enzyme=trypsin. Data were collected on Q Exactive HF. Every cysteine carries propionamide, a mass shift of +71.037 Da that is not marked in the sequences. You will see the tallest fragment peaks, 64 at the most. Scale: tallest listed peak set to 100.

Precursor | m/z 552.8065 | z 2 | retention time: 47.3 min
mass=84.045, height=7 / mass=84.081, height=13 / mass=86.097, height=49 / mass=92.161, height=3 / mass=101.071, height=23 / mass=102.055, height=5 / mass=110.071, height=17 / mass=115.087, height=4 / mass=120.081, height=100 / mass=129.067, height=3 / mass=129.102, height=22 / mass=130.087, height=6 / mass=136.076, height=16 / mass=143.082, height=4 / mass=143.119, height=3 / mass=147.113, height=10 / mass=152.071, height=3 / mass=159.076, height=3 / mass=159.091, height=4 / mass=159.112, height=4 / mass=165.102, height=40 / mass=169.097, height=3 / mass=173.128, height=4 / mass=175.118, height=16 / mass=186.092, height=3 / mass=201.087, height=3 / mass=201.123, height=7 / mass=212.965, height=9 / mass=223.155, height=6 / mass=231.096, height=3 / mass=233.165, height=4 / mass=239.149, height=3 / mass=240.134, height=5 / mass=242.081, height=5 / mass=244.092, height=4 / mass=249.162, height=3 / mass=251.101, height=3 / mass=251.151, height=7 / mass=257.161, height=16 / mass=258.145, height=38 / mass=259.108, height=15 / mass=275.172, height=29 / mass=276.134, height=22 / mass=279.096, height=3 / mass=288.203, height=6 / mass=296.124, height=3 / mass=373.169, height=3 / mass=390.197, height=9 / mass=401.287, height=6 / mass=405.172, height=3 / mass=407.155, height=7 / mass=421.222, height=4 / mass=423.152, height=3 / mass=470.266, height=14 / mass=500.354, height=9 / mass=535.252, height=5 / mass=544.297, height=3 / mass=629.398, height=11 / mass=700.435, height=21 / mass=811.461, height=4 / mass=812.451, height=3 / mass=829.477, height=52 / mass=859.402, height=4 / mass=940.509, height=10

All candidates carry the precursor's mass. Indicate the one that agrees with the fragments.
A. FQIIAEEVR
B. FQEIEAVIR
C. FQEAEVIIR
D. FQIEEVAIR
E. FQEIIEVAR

C, sequence FQEAEVIIR.

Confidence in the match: near certain, 99%
Assigned peaks: 84.045 Imm-E-H2O, 86.097 Imm-L/I, 101.071 Imm-Q, 102.055 Imm-E, 120.081 Imm-F, 175.118 y1, 201.087 internal EA, 259.108 b2-NH3, 276.134 b2, 288.203 y2, 401.287 y3, 405.172 b3, 470.266 y8-H2O^2, 500.354 y4, 544.297 p-NH3^2, 629.398 y5, 700.435 y6, 811.461 y7-H2O, 812.451 y7-NH3, 829.477 y7, 940.509 y8-NH3